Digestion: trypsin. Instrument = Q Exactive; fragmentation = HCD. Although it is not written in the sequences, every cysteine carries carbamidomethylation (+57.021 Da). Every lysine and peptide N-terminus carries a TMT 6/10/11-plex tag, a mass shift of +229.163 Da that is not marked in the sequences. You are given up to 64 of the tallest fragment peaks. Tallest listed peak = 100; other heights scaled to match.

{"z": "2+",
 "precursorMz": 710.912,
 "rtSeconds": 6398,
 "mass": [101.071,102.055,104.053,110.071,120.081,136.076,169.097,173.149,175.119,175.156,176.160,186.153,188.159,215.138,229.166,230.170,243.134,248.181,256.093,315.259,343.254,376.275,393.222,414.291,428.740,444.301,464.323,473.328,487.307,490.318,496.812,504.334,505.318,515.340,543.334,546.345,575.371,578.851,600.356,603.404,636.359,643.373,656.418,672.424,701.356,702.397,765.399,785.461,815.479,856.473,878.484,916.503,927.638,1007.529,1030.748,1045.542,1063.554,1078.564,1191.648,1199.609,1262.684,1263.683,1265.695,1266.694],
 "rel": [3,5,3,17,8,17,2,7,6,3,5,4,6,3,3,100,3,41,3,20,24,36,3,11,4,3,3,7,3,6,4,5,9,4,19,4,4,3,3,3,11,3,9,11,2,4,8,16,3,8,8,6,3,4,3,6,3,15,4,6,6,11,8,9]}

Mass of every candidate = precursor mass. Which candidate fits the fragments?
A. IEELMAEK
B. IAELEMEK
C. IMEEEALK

B fits best. Tally of matched b and y ions: 6 for A, 14 for B and 4 for C.

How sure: high, 99%
Assigned peaks: 376.275: y1 | 505.318: y2 | 636.359: y3 | 765.399: y4 | 878.484: y5 | 1007.529: y6 | 1078.564: y7 | 343.254: b1 | 414.291: b2 | 543.334: b3 | 656.418: b4 | 785.461: b5 | 916.503: b6 | 1045.542: b7 | 487.307: y2-H2O | 315.259: a1 | 515.340: a3 | 702.397: precursor-NH3^2+ | 102.055: imm(E) | 104.053: imm(M) | 230.170: whole tag